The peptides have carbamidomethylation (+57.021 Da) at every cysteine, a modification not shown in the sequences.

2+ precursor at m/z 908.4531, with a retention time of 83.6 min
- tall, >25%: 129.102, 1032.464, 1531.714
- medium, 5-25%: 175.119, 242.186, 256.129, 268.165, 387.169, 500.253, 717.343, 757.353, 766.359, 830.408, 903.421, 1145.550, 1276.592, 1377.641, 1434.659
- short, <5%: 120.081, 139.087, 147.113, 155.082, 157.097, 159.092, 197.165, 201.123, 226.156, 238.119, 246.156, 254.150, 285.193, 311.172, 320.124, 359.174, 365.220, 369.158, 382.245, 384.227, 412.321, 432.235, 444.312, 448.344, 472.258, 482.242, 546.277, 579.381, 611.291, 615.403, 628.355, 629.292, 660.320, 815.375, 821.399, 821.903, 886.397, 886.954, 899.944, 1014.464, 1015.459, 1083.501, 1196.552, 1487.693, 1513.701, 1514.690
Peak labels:
- a1, 129.102
- int(PG), 155.082
- b1, 157.097
- imm W, 159.092
- y1, 175.119
- int(KP), 226.156
- int(PGT-H2O), 238.119
- y2, 246.156
- int(PGT), 256.129
- b2-NH3, 268.165
- b2, 285.193
- b3-NH3, 365.220
- b3, 382.245
- int(KPGT), 384.227
- int(PGTM), 387.169
- y3, 432.235
- int(PGTMI), 500.253
- y4, 546.277
- y5, 660.320
- y6, 717.343
- y13-H2O++, 757.353
- y13++, 766.359
- b14++, 821.399
- b14++ 13C, 821.903
- y14++, 830.408
- y7-NH3, 886.397
- p-NH3++, 899.944
- y7, 903.421
- y8-H2O, 1014.464
- y8-H2O 13C, 1015.459
- y8, 1032.464
- y9, 1145.550
- y10, 1276.592
- y11, 1377.641
- y12, 1434.659
- y13-H2O, 1513.701
- y13-NH3, 1514.690
- y13, 1531.714
Rank 1: (carb)-LKPGTMIEWGNNWAR 99%
Modifications: carbamylation on the N-terminus
Elemental formula: C81H122N24O22S
Monoisotopic mass: 1814.8886 Da
Mass error: +1.7 ppm
Share of listed intensity explained: 84%
Bond coverage: 14 of 14
Species: Homo sapiens
Neutral mass: 1814.892 Da
Order not fixed by the main ion series: none

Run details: Sampled organism(s): Homo sapiens. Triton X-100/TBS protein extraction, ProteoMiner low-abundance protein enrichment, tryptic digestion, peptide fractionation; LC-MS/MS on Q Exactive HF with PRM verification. Conditions of this sample: material: liver tissue; method: LC-MS/MS, Q Exactive HF. Digestion of the proteins employed trypsin. Fragmentation used: HCD.